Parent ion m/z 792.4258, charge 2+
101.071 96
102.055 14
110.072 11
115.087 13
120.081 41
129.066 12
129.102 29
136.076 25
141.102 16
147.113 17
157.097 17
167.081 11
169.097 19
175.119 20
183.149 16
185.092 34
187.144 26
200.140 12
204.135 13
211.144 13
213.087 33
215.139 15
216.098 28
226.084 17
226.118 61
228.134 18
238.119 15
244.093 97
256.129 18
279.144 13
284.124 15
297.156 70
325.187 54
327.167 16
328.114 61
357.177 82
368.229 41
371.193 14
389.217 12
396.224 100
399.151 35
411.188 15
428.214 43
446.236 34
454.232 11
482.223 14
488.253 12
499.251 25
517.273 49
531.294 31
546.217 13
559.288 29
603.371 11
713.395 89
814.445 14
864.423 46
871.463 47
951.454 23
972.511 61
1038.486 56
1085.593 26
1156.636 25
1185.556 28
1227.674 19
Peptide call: NELAALTGTPVAGGQGK
ID confidence: near certain, 99%
Elemental formula: C67H114N20O24; Monoisotopic mass: 1582.8315 Da; Backbone bonds with an ion: 11 of 16; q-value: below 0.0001; Source protein: Methionine--tRNA ligase, cytoplasmic (MetRS, A1ZBE9)
Labelled peaks: 244.093 -> b2; 101.071 -> immonium Q; 357.177 -> b3; 972.511 -> y11; 325.187 -> int(PVAG); 517.273 -> y6; 428.214 -> b4; 446.236 -> y5; 129.102 -> y1-H2O; 216.098 -> a2; 1085.593 -> y12; 499.251 -> b5; 1156.636 -> y13; 1227.674 -> y14; 256.129 -> int(GTP); 228.134 -> int(VAG); 147.113 -> y1; 226.084 -> b2-H2O; 411.188 -> b4-NH3; 238.119 -> int(GTP-H2O); 814.445 -> y9; 482.223 -> b5-NH3; 102.055 -> immonium E; 204.135 -> y2; 389.217 -> y4

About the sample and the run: Material from Drosophila melanogaster was analysed. Protease for the digest: trypsin. These are HCD spectra acquired on Q Exactive.